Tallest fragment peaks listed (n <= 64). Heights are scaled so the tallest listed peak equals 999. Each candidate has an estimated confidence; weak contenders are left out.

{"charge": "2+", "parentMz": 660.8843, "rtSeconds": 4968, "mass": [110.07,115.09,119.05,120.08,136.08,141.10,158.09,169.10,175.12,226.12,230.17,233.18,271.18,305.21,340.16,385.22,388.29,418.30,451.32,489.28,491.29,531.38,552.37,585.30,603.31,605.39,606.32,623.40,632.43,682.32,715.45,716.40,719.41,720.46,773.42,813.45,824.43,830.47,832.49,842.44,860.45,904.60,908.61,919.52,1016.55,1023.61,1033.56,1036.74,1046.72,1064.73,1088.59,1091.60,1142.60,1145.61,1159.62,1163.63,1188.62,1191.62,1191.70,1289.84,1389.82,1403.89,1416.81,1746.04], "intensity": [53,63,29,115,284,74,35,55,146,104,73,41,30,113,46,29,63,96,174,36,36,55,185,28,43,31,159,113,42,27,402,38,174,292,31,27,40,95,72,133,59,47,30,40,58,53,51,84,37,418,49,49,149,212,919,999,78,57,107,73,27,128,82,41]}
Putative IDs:
- [+304.2071]-WDLISNLR [0.99]
PTMs: a TMTpro tag on the N-terminus
Mass error: +1.4 ppm
Intensity explained: 19%
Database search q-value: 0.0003
Protein: Membrane-bound glycerophospholipid O-acyltransferase 2 (Mboat2, Q3T1J2)
Location: 316-323
Protein's organism: Rattus norvegicus
Explained peaks: 158.09: y1-NH3 | 175.12: y1 | 271.18: y2-NH3 | 305.21: tag ion | 385.22: y3-NH3 | 489.28: y4 | 491.29: b1 | 606.32: b2 | 715.45: y6 | 719.41: b3 | 813.45: y7-NH3 | 830.47: y7 | 832.49: b4 | 919.52: b5 | 1033.56: b6

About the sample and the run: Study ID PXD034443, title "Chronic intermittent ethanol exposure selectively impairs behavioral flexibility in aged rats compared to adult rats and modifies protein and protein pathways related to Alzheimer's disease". Organism of origin: Rattus norvegicus. Sample details: material: hippocampus; time: aged (70 weeks old at start); tmt mix: ethanol gavage and water gavage rats; fraction: 15. The protease used was trypsin. Instrument used: Q Exactive HF.